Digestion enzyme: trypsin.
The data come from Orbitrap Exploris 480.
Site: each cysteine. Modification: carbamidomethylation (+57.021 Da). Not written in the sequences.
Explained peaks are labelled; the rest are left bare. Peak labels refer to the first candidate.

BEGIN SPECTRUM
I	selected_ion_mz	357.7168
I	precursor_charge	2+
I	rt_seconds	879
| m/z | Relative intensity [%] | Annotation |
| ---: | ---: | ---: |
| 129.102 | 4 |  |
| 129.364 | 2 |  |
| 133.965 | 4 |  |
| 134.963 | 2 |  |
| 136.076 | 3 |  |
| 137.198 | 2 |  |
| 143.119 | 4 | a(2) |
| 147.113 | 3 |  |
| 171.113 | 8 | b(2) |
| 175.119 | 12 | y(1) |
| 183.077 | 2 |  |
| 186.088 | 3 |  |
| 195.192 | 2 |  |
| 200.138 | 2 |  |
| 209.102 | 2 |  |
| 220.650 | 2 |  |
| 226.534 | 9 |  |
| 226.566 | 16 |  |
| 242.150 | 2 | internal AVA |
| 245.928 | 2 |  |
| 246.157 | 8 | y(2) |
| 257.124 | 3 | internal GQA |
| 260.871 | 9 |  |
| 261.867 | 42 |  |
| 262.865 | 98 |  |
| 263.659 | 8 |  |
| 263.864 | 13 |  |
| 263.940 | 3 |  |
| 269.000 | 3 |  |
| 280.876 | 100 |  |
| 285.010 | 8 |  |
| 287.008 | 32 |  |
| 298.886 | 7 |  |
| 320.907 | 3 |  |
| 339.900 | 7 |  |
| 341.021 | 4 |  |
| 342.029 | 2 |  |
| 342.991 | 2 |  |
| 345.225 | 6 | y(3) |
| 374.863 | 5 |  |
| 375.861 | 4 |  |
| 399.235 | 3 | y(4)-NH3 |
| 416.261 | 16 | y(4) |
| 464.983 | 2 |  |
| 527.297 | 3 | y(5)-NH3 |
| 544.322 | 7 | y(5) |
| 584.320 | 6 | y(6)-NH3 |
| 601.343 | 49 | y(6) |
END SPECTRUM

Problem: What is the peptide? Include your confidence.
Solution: IGQAVAR (secure, 99%)

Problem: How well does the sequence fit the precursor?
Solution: With a calculated m/z of 357.7165, the error comes to +0.9 ppm.

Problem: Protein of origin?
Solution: Lactate dehydrogenase-like oxidoreductase (Ferpe_0663, H9UB98), residues 160 to 166.

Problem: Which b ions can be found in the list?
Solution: b2.